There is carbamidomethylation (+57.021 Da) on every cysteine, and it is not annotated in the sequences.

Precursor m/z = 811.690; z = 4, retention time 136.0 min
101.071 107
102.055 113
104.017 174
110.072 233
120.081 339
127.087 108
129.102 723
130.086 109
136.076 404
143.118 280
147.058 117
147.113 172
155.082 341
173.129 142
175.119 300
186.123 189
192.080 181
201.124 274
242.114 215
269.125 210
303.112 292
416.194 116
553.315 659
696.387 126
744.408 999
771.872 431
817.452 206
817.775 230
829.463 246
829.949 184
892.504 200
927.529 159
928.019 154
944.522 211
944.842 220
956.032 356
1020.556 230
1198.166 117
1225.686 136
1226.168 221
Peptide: GLPGSPGNIGPAGKEGPVGLPGIDGRPGPIGPAGAR isolated at M+1
Estimated probability: 0.80
Other contenders: GLPGSPGN(deam)IGPAGKEGPVGLPGIDGRPGPIGPAGAR [0.10]
Protein match: Collagen alpha-2(I) chain (COL1A2, P08123)
Residues: 451-486
Protein's organism: Homo sapiens
Marked peaks under the best match: 744.408 -> y16(2+), 553.315 -> y12(2+), 956.032 -> y21(2+), 175.119 -> y1, 143.118 -> a2, 829.463 -> y18(2+), 1020.556 -> y22(2+), 242.114 -> internal PGS, 944.522 -> y31(3+), 269.125 -> internal PGN, 817.452 -> y27(3+), 892.504 -> y10, 927.529 -> y20(2+), 1225.686 -> y27(2+), 102.055 -> immonium E

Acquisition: Organism of origin: Homo sapiens. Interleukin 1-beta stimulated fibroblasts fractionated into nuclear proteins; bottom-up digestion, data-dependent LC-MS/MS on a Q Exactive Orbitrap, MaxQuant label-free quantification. Recorded for this sample: material: fibroblast cells; treatment: interleukin 1-beta; extract: nuclear protein fraction; method: data-dependent LC-MS/MS, Q Exactive, label-free. Peptides were generated by digestion with trypsin. MS2 fragmentation method: HCD.